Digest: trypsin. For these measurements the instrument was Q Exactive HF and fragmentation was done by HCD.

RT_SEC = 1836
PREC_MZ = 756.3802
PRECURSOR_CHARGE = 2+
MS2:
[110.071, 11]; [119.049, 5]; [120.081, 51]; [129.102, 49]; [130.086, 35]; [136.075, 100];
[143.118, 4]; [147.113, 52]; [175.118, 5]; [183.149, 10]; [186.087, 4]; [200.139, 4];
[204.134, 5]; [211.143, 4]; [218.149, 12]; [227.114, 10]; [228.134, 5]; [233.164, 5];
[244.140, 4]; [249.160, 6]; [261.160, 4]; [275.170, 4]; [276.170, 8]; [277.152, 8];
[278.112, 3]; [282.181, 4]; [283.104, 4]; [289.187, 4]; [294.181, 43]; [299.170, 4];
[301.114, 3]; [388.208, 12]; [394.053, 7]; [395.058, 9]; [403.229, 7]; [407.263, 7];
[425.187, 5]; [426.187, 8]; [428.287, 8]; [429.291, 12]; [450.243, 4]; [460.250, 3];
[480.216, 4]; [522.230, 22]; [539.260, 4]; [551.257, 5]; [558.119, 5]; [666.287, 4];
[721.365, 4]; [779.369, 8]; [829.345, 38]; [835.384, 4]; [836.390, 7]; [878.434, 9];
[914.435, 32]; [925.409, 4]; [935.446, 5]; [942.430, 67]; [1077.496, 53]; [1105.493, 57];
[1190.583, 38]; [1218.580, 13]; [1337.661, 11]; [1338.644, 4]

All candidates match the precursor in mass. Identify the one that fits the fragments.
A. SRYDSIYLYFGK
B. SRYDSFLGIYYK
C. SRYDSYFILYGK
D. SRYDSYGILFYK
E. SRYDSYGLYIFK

Option E.

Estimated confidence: 0.99
Interpreted peaks:
ion	m/z
imm(F)	120.081
y1-H2O	129.102
y1-NH3	130.086
imm(Y)	136.075
y1	147.113
b2-NH3	227.114
int(IF-CO)	233.164
b2	244.140
int(IF)	261.160
y2-H2O	276.170
y2-NH3	277.152
y2	294.181
y3	407.263
b4	522.230
b7	829.345
a8	914.435
b8-NH3	925.409
b8	942.430
a9	1077.496
b9	1105.493
a10	1190.583
b10	1218.580